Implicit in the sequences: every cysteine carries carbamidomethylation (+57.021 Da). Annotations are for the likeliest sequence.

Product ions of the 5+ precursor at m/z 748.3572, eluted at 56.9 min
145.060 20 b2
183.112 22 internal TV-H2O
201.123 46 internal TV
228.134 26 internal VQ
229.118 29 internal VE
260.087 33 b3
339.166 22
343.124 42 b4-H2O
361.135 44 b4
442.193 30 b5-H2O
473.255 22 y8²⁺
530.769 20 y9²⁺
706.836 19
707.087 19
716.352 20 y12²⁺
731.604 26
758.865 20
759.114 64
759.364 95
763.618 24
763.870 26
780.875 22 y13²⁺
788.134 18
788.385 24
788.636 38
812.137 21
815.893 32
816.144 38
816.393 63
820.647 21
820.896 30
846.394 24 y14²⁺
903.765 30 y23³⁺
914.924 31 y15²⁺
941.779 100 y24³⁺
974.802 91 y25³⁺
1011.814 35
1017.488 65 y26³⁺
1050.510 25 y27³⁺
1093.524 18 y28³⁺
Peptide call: SGDTVEVQVNGNLVREPDHMELEEDRAGQLNMR, 90%
Modified residues: none; Calculated monoisotopic mass: 3736.7533 Da; Mass error: -1.0 ppm; Matched intensity: 55%; Bond coverage: 15 of 32; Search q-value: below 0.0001; Protein's organism: Homo sapiens; Observed mass: 3736.750 Da; Residues whose order the peaks leave open: S1-G2, G11-D18, L22-E24, R26-R33

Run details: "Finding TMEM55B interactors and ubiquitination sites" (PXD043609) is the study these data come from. The sample was sourced from Homo sapiens. Sample details: strain: U2OS; material: cells; genotype: overexpression of TMEM55B-GFP; extract: GFP immunoprecipitation, gel bands. Proteolytic enzyme: trypsin. Fragmentation was carried out by HCD, with Orbitrap Fusion Lumos as the instrument.